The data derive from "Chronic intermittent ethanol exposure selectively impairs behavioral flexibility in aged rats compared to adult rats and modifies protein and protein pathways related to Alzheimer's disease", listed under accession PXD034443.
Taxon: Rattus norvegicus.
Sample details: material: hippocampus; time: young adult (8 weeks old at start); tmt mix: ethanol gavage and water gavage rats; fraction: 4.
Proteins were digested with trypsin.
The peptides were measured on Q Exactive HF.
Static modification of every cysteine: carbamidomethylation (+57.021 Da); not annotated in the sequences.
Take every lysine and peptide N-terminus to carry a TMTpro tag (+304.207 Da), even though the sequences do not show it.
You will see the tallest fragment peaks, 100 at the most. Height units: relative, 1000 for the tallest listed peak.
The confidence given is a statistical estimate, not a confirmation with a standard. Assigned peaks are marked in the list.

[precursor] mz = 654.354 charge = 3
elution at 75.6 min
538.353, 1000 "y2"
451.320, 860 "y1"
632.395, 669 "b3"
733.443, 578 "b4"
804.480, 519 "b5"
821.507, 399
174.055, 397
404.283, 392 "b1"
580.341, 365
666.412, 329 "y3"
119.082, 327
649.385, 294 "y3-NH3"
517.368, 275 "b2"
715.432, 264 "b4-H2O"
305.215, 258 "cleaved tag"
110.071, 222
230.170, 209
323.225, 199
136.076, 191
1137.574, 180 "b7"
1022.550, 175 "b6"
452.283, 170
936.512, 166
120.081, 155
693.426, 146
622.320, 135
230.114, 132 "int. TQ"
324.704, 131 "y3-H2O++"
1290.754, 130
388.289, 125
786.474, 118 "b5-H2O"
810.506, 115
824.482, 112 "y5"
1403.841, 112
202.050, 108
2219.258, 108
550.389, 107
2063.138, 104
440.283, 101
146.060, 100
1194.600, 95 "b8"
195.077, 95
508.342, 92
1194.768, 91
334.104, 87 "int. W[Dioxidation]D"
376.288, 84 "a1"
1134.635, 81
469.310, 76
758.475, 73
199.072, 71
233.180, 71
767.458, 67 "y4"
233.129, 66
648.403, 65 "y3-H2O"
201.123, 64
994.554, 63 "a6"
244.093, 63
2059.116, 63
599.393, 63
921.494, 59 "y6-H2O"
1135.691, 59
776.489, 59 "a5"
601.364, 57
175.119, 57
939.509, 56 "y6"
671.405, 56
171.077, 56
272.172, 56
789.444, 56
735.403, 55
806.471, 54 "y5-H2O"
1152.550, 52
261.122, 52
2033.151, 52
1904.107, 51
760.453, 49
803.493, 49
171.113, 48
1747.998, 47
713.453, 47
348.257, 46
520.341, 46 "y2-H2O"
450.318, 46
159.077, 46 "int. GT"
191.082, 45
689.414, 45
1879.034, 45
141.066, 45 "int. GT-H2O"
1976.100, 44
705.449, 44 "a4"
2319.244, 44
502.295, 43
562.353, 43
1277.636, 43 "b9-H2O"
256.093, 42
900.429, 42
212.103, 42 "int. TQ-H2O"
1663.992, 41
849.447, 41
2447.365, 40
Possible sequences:
- VLDTAW[Dioxidation]DGTQSK: fairly confident
PTMs: dioxidation on W6
Formula: C73[13C]14H139N17[15N]4O29
Calculated monoisotopic mass: 1960.0399 Da
Intensity explained: 52%
Cleavages seen: 11 of 11
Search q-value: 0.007
Source protein: Spectrin beta chain, non-erythrocytic 2 (Sptbn2, Q9QWN8)
Position in protein: 2118-2129
Order not fixed by the main ion series: none